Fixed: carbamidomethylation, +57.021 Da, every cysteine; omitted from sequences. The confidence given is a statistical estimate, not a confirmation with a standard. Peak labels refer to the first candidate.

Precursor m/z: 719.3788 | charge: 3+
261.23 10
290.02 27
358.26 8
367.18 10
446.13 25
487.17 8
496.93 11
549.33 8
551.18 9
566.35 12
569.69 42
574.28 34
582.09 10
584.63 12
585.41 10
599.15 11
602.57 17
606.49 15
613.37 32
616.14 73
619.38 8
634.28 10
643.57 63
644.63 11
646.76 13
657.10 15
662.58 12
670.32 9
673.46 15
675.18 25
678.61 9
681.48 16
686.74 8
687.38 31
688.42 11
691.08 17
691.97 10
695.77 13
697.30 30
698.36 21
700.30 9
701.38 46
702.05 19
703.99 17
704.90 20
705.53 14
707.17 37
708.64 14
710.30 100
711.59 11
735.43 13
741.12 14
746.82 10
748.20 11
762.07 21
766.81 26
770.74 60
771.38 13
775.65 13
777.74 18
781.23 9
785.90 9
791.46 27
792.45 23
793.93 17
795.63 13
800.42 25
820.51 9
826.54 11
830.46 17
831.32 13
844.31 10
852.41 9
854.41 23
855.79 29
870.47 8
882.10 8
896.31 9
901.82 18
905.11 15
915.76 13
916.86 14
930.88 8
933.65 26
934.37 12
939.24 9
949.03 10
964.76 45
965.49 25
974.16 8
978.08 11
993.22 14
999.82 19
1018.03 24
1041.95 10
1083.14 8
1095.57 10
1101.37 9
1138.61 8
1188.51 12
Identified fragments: y2 = 290.02, y4 = 446.13, y5 = 574.28, y6 = 687.38, y7 = 800.42, y11 = 1138.61, y11++ = 569.69, y15++ = 770.74, y16++ = 820.51, y18++ = 949.03, b5 = 616.14, b12++ = 643.57, b14++ = 735.43, y6 13C = 688.42
Ranked matches:
  MQEQVPGFTPGLAILQVGDR	99%
Theoretical neutral mass: 2155.1096 Da
Error: +2.3 ppm
Explained intensity: 24%
Protein match: C-1-tetrahydrofolate synthase, cytoplasmic (Mthfd1, Q922D8)
Position in protein: 27-46

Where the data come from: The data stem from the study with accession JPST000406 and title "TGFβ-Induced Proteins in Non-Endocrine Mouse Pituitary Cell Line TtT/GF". Sample origin: Mus musculus. Conditions of this sample: strain: TtT/GF; material: cultured cells; silac mix: vehicle (light) and TGFβ (heavy); fraction: fraction 3. Proteins were cut into peptides with trypsin. The spectra were recorded on LTQ Orbitrap. Fragment tolerance: 0.5 m/z.